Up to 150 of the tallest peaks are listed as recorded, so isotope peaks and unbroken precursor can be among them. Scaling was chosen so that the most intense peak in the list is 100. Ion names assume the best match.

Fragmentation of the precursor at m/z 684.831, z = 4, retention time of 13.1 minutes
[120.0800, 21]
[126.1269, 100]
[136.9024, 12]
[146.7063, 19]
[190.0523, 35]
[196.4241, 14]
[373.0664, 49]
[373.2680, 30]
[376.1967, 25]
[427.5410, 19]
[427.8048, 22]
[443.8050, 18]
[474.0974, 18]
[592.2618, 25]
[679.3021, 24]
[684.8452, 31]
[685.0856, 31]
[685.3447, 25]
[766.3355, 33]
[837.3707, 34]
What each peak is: 376.1967: y3+, 592.2618: y5+, 679.3021: y6+, 766.3355: y7+, 837.3707: y8+, 190.0523: b1+, 120.0800: Imm-F, 126.1269: reporter ion
Candidate: [Acetyl]-M[Oxidation]DFQHRPGGK[TMT6plex]TGSGGVASSSESNR
Probability correct: 85%
Explained intensity: 51% | Bond coverage: 6 of 23 | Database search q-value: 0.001 | Neutral mass: 2735.295 Da | Order not fixed by the main ion series: D2-V16, S20-E21, S22-R24

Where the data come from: The study's record names Homo sapiens and Rattus norvegicus. Proteins were cut into peptides with Arg-C. Instrument used: Orbitrap Fusion Lumos. Fragmentation used: HCD.